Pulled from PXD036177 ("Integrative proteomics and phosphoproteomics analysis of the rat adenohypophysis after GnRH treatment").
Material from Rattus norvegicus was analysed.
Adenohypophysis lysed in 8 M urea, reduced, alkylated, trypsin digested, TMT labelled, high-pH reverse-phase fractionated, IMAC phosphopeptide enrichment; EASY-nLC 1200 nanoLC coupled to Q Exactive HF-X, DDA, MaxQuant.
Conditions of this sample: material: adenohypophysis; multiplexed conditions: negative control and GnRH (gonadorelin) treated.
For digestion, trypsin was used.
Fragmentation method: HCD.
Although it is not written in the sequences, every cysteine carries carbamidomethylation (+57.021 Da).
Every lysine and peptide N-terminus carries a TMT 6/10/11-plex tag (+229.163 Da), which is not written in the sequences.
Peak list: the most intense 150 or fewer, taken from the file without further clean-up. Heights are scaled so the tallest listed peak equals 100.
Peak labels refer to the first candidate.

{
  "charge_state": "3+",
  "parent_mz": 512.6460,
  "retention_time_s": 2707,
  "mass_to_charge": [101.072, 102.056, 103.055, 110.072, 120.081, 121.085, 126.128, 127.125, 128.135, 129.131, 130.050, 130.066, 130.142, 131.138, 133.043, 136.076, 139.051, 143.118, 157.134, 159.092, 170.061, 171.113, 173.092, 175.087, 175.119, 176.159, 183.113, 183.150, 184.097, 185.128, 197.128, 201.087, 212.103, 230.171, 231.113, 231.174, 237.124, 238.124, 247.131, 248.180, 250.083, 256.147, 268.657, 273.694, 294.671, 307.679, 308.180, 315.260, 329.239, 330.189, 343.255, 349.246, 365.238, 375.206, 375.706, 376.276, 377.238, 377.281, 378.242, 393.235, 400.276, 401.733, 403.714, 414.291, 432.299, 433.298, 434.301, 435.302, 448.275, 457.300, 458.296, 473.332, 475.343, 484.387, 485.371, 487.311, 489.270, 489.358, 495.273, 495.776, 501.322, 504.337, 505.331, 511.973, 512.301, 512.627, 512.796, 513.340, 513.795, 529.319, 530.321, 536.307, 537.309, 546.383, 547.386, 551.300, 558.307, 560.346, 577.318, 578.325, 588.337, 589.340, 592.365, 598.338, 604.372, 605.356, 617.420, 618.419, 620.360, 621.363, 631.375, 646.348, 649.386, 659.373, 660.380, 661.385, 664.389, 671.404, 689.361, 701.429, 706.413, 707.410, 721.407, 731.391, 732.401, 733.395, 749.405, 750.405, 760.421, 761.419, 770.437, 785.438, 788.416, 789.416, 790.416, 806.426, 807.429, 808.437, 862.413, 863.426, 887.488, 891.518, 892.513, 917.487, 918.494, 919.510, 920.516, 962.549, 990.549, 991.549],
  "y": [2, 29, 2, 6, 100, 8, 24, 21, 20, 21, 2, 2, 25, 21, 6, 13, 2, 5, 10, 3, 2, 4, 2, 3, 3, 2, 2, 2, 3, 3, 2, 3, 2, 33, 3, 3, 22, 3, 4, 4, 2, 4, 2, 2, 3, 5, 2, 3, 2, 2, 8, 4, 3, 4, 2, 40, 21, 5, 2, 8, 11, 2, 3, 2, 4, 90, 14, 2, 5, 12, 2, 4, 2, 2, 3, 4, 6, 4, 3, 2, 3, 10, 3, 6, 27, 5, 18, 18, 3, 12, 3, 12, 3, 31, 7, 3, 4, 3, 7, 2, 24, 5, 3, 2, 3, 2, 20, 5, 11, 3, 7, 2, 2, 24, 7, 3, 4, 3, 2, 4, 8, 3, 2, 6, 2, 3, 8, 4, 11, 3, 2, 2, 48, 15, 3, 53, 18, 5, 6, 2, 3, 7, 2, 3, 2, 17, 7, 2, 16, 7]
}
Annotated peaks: 376.28 (y1); 433.30 (y2); 546.38 (y3); 273.69 (y3^2+); 617.42 (y4); 343.26 (b1); 457.30 (b2); 620.36 (b3); 749.41 (b4); 806.43 (b5); 919.51 (b6); 990.55 (b7); 588.34 (y9-H2O^2+); 731.39 (b4-H2O); 788.42 (b5-H2O); 315.26 (a1); 592.37 (a3); 721.41 (a4); 891.52 (a6); 962.55 (a7); 143.12 (int. GL-CO); 157.13 (int. LA-CO); 171.11 (int. GL); 185.13 (int. LA); 102.06 (Imm-E); 136.08 (Imm-Y); 230.17 (whole tag); 126.13 (reporter ion); 127.13 (reporter ion); 128.14 (reporter ion); 129.13 (reporter ion); 130.14 (reporter ion); 131.14 (reporter ion); 231.17 (whole tag 13C); 377.28 (y1 13C); 434.30 (y2 13C); 435.30 (y2 13C2); 547.39 (y3 13C); 618.42 (y4 13C); 621.36 (b3 13C); 732.40 (b4-H2O 13C); 750.41 (b4 13C); 789.42 (b5-H2O 13C); 790.42 (b5-H2O 13C2); 807.43 (b5 13C); 808.44 (b5 13C2); 920.52 (b6 13C); 991.55 (b7 13C)
Match: LNYEGLAIGK, 0.99
Mods: only the fixed ones
Mass error: +2.4 ppm
Share of listed intensity explained: 56%
Cleavages seen: 9 of 9
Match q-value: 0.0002
Source protein: Angel homolog 2 (Angel2, F1LT13)
Residues: 369-378
Neutral mass: 1534.916 Da